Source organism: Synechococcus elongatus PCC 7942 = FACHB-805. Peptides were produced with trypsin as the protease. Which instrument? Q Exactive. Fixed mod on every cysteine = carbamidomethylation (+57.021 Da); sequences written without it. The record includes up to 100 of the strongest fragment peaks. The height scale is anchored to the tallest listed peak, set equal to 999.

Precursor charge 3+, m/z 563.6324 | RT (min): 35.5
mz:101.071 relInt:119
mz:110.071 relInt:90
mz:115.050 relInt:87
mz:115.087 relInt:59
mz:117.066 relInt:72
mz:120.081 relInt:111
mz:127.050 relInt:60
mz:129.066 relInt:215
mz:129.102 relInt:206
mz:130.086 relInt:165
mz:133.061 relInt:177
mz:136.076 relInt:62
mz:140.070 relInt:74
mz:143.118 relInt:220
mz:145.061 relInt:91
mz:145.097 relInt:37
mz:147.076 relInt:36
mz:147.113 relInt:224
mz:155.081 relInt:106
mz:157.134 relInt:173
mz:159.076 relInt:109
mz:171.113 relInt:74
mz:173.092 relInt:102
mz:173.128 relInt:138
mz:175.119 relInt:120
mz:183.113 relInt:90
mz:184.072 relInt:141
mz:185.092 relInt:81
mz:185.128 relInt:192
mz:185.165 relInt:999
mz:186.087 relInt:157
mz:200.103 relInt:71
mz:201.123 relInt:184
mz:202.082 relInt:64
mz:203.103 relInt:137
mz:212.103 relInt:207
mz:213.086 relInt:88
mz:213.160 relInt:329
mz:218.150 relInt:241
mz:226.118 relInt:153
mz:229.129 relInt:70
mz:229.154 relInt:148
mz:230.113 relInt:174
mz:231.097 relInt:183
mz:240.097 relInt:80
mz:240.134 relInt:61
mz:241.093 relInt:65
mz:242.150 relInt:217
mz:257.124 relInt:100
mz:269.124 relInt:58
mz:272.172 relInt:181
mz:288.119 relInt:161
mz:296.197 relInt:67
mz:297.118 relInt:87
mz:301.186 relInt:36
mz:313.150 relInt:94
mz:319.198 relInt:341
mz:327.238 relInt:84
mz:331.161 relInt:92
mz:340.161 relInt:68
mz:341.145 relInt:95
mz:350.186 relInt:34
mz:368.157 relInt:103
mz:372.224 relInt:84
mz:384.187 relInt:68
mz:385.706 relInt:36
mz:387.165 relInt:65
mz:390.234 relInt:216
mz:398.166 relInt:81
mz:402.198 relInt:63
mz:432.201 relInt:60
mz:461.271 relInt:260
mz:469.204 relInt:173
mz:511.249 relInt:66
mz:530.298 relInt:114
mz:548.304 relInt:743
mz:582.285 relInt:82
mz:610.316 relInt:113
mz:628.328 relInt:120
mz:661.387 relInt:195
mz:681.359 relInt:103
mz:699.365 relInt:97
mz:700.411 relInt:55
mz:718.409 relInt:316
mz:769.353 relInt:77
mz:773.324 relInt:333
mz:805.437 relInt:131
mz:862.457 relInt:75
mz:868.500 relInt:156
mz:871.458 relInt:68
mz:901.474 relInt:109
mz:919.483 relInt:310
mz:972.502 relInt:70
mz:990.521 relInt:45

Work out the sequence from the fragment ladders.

The precursor is at m/z 563.6324, its charge is 3+, and its neutral mass is 1687.875 Da.

y-ion series, C-terminus onward, starting at 19.018 (water plus a proton):
y1 147.113: +128.095 = K
y2 218.150: +71.037 = A
y3 319.198: +101.048 = T
y4 390.234: +71.036 = A
y5 461.271: +71.037 = A
y6 548.304: +87.033 = S
y7 661.387: +113.083 = L/I
y8 718.409: +57.022 = G
y9 805.437: +87.028 = S
y10 862.457: +57.020 = G
y11 919.483: +57.026 = G
y12 990.521: +71.038 = A
Delta mass, final y ion to intact peptide (MH+): 698.36 = a gap, left open

b series, reading in from the N-terminus, initial value a proton (1.007):
b2 213.160: +212.153 = maybe L/I + V; order not shown
b? 628.328: +415.168 = a gap, left open
b? 699.365: +71.037 = A

Partial sequence: <gap 212.153><gap 415.168>AAGGSGLSAATAK. L is written for L/I.

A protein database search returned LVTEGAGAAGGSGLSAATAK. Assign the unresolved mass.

Gap 212.153 -> LV (212.152)
Gap 415.168 -> TEGAG (415.170)
The whole peptide comes to 1687.874 Da, against 1687.875 measured.

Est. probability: 0.99
Peak labels:
- GA-CO internal, 101.071
- GG internal, 115.050
- GS-CO internal, 117.066
- GS-H2O internal, 127.050
- GA internal, 129.066
- y(1)-H2O, 129.102
- y(1)-NH3, 130.086
- GL-CO internal, 143.118
- GS internal, 145.061
- AT-CO internal, 145.097
- y(1), 147.113
- AT-H2O internal, 155.081
- SA internal, 159.076
- GL internal, 171.113
- AT internal, 173.092
- GGS-H2O internal, 184.072
- a(2), 185.165
- GAG internal, 186.087
- AGA internal, 200.103
- y(2)-NH3, 201.123
- GGS internal, 202.082
- TE-CO internal, 203.103
- SAA-H2O internal, 212.103
- TE-H2O internal, 213.086
- b(2), 213.160
- y(2), 218.150
- SAA internal, 230.113
- TE internal, 231.097
- GAGA internal, 257.124
- TEG internal, 288.119
- b(3)-H2O, 296.197
- y(3)-H2O, 301.186
- y(3), 319.198
- SAAT internal, 331.161
- y(4)-H2O, 372.224
- y(4), 390.234
- y(5), 461.271
- y(6)-H2O, 530.298
- y(6), 548.304
- b(7)-H2O, 610.316
- b(7), 628.328
- y(7), 661.387
- b(8)-H2O, 681.359
- b(8), 699.365
- y(8), 718.409
- y(9), 805.437
- y(10), 862.457
- y(11)-H2O, 901.474
- y(11), 919.483
- y(12)-H2O, 972.502
- y(12), 990.521